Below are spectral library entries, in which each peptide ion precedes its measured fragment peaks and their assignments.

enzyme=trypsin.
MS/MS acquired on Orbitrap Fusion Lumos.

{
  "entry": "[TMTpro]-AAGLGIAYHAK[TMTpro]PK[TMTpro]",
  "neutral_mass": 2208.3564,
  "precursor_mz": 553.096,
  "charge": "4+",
  "msms": [[110.07, 258, "imm(H)"], [209.10, 54, "internal HA"], [226.83, 90], [230.17, 105], [233.18, 49], [305.21, 209, "intact tag"], [321.21, 113], [323.23, 83], [337.71, 120], [356.07, 71], [372.17, 91, "internal AYH"], [376.25, 111, "b1"], [388.29, 221], [394.25, 105], [396.93, 98, "y5 3+"], [429.77, 48], [438.26, 35], [447.29, 75, "b2"], [451.32, 173, "y1"], [461.30, 52], [490.84, 323, "y3 2+"], [504.31, 330, "b3"], [526.36, 596, "y4 2+"], [548.37, 858, "y2"], [594.89, 369, "y5 2+"], [617.39, 168, "b4"], [674.42, 999, "b5"], [683.41, 122], [685.42, 91], [685.75, 159], [711.94, 143, "y7 2+"], [748.49, 125], [748.99, 139], [749.48, 280], [750.50, 119], [751.00, 171], [751.50, 191], [787.50, 282, "b6"], [804.47, 37, "internal YHAK[TMTpro]"], [819.54, 41], [858.54, 422, "b7"], [875.51, 57], [890.58, 73], [893.43, 59], [896.59, 39], [897.59, 59], [944.05, 57], [944.55, 77], [950.07, 45], [950.56, 44], [951.06, 63], [993.60, 44, "a8"], [1021.60, 212, "b8"], [1027.64, 49], [1028.63, 51], [1033.65, 41], [1334.84, 42], [1336.80, 106], [1338.83, 56], [1340.85, 41], [1342.86, 34], [1344.85, 35], [1346.87, 53], [1348.87, 39]]
}
Match probability: 99%

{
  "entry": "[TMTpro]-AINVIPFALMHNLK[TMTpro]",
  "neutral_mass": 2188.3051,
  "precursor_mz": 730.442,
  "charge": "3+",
  "msms": [[110.07, 157, "imm(H)"], [217.13, 54, "internal PF-CO"], [226.81, 155], [226.83, 421], [230.17, 82], [233.18, 61], [245.13, 100, "internal PF"], [252.11, 71, "internal HN"], [269.11, 46, "internal MH"], [305.21, 121, "intact tag"], [316.16, 318, "internal PFA"], [327.20, 41, "internal INV"], [348.26, 50, "a1"], [351.73, 127], [376.25, 156, "b1"], [383.22, 62], [387.74, 108], [401.26, 63], [408.26, 216, "y4 2+"], [429.25, 139, "internal IPFA"], [431.76, 68], [432.26, 98], [451.32, 472, "y1"], [473.78, 53, "y5 2+"], [488.80, 82], [489.34, 100, "b2"], [529.82, 43], [530.32, 61, "y6 2+"], [548.37, 34], [564.40, 348, "y2"], [565.84, 44, "y7 2+"], [566.35, 48], [603.38, 645, "b3"], [618.38, 71], [661.42, 64, "y3-NH3"], [674.45, 125, "a4"], [678.44, 395, "y3"], [687.90, 89, "y9 2+"], [697.34, 53, "internal PFALMH"], [702.44, 826, "b4"], [725.10, 58], [745.46, 64], [813.96, 61], [815.53, 999, "b5"], [826.47, 41], [862.51, 79], [863.52, 140], [920.58, 80], [922.23, 56], [946.55, 147, "y5"], [1014.60, 59], [1015.09, 117], [1017.10, 59], [1017.60, 85], [1018.60, 86], [1059.64, 51], [1060.64, 57], [1130.68, 99, "b8"], [1220.65, 38], [1299.78, 80], [1357.77, 37, "b10-NH3"], [1374.79, 248, "y9"], [1633.29, 39], [2118.31, 38]]
}
Match probability: 99%